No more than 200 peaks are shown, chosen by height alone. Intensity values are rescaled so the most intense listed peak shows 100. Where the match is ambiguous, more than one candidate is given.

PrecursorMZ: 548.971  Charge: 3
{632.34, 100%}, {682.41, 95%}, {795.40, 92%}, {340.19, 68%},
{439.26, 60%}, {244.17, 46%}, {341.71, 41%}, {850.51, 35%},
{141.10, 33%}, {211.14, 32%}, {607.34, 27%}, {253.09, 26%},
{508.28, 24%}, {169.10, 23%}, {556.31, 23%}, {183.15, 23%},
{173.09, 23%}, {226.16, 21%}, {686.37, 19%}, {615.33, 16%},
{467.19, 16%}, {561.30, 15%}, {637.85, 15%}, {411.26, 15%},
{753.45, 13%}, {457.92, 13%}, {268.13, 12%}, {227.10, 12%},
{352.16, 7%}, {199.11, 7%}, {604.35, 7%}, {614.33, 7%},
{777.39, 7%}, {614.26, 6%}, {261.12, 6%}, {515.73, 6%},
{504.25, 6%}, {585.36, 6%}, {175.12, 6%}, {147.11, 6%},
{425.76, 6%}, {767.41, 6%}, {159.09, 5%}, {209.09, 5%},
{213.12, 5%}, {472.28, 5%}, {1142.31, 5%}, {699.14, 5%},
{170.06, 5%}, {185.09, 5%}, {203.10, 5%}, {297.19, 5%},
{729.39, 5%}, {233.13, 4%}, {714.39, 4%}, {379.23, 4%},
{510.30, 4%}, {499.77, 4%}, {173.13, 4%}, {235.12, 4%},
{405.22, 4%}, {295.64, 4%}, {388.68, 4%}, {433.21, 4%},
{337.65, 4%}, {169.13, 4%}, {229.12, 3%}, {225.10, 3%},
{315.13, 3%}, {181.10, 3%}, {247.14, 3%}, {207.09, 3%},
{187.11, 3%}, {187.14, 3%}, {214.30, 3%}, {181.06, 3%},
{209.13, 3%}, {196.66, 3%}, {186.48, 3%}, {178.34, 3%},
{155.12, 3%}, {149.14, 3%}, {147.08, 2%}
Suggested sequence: KPSTFAYPAPLEVPK
Match confidence: high
Monoisotopic mass: 1643.8923 Da
Explained intensity: 71%
From protein: 26S proteasome non-ATPase regulatory subunit 1 (Psmd1, Q3TXS7)
Protein positions: 807-821
Taxon: Mus musculus
Precursor neutral mass: 1643.891 Da
Order not shown by the fragments: K1-P2, S3-F5, E12-V13
Fragment assignments: 141.10 -> internal-PA-CO | 147.11 -> y1+ | 169.10 -> internal-PA | 183.15 -> internal-PL-CO | 185.09 -> internal-PS | 199.11 -> b4-NH3++ | 209.13 -> b2-NH3+ | 211.14 -> internal-PL | 226.16 -> b2+ | 229.12 -> internal-EV | 233.13 -> internal-YP-CO | 244.17 -> y2+ | 261.12 -> internal-YP | 340.19 -> internal-PLE | 341.71 -> y6++ | 379.23 -> internal-PAPL | 425.76 -> y8++ | 433.21 -> internal-PSTF | 439.26 -> internal-PLEV | 472.28 -> y4+ | 504.25 -> internal-PSTFA | 508.28 -> internal-PAPLE | 561.30 -> b5+ | 585.36 -> y5+ | 604.35 -> a6+ | 607.34 -> internal-PAPLEV | 614.33 -> b6-H2O+ | 632.34 -> b6+ | 682.41 -> y6+ | 753.45 -> y7+ | 767.41 -> a7+ | 777.39 -> b7-H2O+ | 795.40 -> b7+ | 850.51 -> y8+

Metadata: The workflow contained no protease digestion step. These spectra were measured on Q Exactive.